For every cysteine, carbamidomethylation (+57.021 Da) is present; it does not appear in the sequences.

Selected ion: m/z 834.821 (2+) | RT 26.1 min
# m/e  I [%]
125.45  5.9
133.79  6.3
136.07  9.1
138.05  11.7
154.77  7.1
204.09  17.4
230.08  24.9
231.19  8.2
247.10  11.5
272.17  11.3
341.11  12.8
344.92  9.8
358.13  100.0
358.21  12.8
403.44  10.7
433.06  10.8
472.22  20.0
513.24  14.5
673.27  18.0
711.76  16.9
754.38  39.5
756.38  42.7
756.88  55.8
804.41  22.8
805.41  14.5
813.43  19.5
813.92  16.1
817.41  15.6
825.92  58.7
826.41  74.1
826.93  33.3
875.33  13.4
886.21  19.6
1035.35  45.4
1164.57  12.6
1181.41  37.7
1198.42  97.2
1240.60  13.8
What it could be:
1) NDQIYCSDCHDNK - near certain
Formula: C65H97N21O27S2; Protein's organism: Mytilus edulis; Observed mass: 1667.627 Da; Order not shown by the fragments: N1-D2, S7-D8, H10-K13
Identified fragments: 136.07 -> imm(Y); 230.08 -> b2; 341.11 -> b3-NH3; 358.13 -> b3; 513.24 -> y4; 673.27 -> y5; 711.76 -> y11-NH3(2+); 875.33 -> y7; 1035.35 -> y8; 1181.41 -> y9-NH3; 1198.42 -> y9

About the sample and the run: Organism(s): Mytilus edulis. Sample details: material: digestive gland mitochondria; extract: phosphoprotein enrichment; treatment: hypoxia-reoxygenation (10 min anoxia, 15 min reoxygenation). Digestion enzyme: trypsin. MS instrument: Q Exactive.